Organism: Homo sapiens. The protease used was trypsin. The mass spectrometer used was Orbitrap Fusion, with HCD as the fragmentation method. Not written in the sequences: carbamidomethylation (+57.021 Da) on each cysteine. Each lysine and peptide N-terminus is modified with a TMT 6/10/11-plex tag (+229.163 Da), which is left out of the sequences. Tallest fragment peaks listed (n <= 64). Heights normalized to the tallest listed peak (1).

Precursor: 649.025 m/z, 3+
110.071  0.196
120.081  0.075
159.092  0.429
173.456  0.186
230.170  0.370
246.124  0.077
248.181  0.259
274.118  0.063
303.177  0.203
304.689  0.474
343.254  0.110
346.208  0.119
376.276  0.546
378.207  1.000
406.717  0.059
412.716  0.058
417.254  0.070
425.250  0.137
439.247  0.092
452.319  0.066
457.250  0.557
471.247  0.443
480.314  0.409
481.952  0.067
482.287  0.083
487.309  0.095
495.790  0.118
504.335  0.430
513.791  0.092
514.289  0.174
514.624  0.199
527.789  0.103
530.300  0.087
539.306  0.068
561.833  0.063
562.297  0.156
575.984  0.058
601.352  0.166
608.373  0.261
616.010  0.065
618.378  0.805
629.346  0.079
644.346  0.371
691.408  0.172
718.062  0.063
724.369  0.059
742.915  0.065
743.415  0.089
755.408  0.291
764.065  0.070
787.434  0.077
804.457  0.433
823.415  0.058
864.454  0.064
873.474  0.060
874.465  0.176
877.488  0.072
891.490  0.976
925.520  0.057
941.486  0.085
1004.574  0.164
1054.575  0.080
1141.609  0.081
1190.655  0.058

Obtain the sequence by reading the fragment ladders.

Neutral mass 1944.053 Da (precursor m/z 649.025, 3+).

From a start of water plus a proton (19.018), the y ions read from the C-terminal end:
y1 376.276: +357.258 = K(+229.16)
y2 504.335: +128.059 = Q
y3 618.378: +114.043 = N
y4 804.457: +186.079 = W
y5 891.490: +87.033 = S
y6 1004.574: +113.084 = L/I
y7 1190.655: +186.081 = W
Difference between MH+ and the last y ion: 754.41 = a stretch that the mass alone does not identify

b ladder as read from the N-terminus, with a proton (1.007) as the base:
b1 343.254: +342.247 = L/I with the terminal +229.16
b2 480.314: +137.060 = H
b3 608.373: +128.059 = Q
b4 755.408: +147.035 = M(+15.99)
b5 941.486: +186.078 = W
b6 1054.575: +113.089 = L/I
b7 1141.609: +87.034 = S

Spectrum assigned to LHQM(ox)WLSWNQK (calc. 1944.045 Da). Caveat: nothing in these steps tells L from I.

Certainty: near certain
Annotated peaks:
- 110.071: H immonium
- 159.092: W immonium
- 230.170: whole tag
- 246.124: int. SW-CO
- 274.118: int. SW
- 304.689: b3(2+)
- 343.254: b1
- 376.276: y1
- 378.207: b4(2+)
- 452.319: a2
- 471.247: b5(2+)
- 480.314: b2
- 487.309: y2-NH3
- 504.335: y2
- 527.789: b6(2+)
- 562.297: b7-H2O(2+)
- 601.352: y3-NH3
- 608.373: b3
- 618.378: y3
- 691.408: b4-CH4SO
- 724.369: y9-H2O(2+)
- 755.408: b4
- 787.434: y4-NH3
- 804.457: y4
- 873.474: y5-H2O
- 874.465: y5-NH3
- 877.488: b5-CH4SO
- 891.490: y5
- 941.486: b5
- 1004.574: y6
- 1054.575: b6
- 1141.609: b7
- 1190.655: y7